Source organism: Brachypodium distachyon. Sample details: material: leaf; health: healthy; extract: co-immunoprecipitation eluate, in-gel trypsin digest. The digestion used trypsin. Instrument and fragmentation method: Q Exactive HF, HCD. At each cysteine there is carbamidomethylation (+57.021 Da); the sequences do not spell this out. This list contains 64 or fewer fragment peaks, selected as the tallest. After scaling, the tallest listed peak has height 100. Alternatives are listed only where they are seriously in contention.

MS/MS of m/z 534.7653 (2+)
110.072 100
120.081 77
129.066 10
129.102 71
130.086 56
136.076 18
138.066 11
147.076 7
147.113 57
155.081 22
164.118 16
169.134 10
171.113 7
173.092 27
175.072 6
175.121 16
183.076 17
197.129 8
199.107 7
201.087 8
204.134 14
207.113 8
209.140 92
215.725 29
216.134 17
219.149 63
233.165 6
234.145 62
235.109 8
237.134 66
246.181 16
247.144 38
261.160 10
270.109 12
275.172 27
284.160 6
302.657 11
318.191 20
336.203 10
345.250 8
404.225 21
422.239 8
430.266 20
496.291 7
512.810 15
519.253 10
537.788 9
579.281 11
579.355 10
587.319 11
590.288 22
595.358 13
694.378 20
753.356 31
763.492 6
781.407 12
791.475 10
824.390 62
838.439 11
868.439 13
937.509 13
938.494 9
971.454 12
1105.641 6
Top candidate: EASSDSFVVK (almost certain)
Modified residues: none
Theoretical neutral mass: 1067.5135 Da
Precursor mass error: +2.4 ppm
Backbone bonds with an ion: 7 of 9
Source protein: 2-C-methyl-D-erythritol 4-phosphate cytidylyltransferase, chloroplastic (LOC100829889, I1HU38)
Location: 208-217
Taxon: Brachypodium distachyon
Fragment assignments: 120.081 imm F, 129.102 y1-H2O, 130.086 y1-NH3, 147.113 y1, 173.092 a2, 183.076 b2-H2O, 201.087 b2, 246.181 y2, 270.109 b3-H2O, 345.250 y3, 579.355 y5, 694.378 y6, 781.407 y7, 868.439 y8